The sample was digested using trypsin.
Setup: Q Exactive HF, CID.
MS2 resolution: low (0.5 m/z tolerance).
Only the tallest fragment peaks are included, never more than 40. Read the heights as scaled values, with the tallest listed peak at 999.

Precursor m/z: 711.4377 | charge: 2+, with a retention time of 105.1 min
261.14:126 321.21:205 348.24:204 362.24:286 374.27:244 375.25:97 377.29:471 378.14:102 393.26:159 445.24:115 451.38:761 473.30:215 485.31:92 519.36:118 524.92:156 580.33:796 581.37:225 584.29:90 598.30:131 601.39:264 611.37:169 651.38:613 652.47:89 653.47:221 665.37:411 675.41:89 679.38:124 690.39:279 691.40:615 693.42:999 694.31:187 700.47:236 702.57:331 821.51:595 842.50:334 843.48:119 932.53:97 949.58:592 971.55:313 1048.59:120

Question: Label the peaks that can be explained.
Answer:
m/z 451.38: y1 +K[TMTpro]
m/z 580.33: y2 +E
m/z 821.51: y4 +LQ
m/z 949.58: y5 +Q
m/z 1048.59: y6 +V
m/z 524.92: y6++
m/z 261.14: b2 +LF
m/z 374.27: b3 +L
m/z 473.30: b4 +V
m/z 601.39: b5 +Q
m/z 842.50: b7 +LQ
m/z 971.55: b8 +E
m/z 690.39: y3-H2O
m/z 691.40: y3-NH3
m/z 932.53: y5-NH3
m/z 584.29: b5-NH3
m/z 702.57: p-H2O++
m/z 843.48: b7 13C

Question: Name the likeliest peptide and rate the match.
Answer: LFLVQLQEK[TMTpro], 98%

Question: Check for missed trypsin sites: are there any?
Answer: None were missed.

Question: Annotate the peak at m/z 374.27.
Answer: m/z 374.27: b3, the first 3 residues (LFL), charge 1+.

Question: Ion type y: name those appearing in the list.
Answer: y1, y2, y4, y5 and y6.

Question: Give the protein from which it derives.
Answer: Cleavage and polyadenylation specificity factor subunit 5 (NUDT21, O43809), residues 174 to 182.